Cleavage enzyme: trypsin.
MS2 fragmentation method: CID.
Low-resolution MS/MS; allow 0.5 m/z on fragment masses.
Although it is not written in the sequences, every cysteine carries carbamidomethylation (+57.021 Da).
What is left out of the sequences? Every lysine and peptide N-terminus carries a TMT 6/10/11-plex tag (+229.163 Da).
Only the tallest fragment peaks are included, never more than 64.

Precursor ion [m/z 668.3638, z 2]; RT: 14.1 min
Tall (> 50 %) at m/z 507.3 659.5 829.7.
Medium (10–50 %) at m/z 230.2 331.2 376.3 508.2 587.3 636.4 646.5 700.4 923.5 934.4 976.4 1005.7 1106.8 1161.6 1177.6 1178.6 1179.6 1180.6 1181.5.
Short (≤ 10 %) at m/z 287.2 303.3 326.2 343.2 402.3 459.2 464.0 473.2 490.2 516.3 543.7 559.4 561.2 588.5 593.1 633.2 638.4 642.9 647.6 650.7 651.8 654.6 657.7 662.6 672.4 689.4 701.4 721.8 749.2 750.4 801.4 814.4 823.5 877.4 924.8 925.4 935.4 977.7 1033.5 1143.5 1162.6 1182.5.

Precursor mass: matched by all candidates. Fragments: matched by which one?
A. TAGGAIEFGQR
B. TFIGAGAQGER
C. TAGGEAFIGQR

A

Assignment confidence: high
Interpreted peaks:
331.2: b(1)
343.2: y(3)-NH3
402.3: b(2)
459.2: b(3)
490.2: y(4)-NH3
507.3: y(4)
508.2: y(4) isotope
516.3: b(4)
559.4: a(5)
587.3: b(5)
588.5: b(5) isotope
636.4: y(5)
659.5: p-H2O++
700.4: b(6)
701.4: b(6) isotope
801.4: a(7)
877.4: y(8)
934.4: y(9)
935.4: y(9) isotope
976.4: b(8)
1005.7: y(10)
1033.5: b(9)
1143.5: b(10)-H2O
1161.6: b(10)
1162.6: b(10) isotope